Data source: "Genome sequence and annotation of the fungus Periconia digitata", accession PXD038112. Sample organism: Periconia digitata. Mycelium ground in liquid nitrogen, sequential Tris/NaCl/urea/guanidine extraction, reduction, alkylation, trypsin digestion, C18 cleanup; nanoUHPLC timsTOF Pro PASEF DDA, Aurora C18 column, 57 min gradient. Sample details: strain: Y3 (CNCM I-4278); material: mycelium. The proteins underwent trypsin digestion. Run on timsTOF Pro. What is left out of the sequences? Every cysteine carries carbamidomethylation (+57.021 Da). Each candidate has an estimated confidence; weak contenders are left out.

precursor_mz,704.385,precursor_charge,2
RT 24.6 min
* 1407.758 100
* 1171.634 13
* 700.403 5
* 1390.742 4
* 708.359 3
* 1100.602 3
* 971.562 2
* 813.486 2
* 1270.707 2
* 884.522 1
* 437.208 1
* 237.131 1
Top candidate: HVAESAIGGLLANR (very strong, 99%)
Modified residues: none | Observed mass: 1406.755 Da | Stretches of unproven order: G8-R14
Peaks accounted for: precursor 1407.758, y12 1171.634, y7 700.403, b7 708.359, y11 1100.602, y10 971.562, y8 813.486, y13 1270.707, y9 884.522, b4 437.208, b2 237.131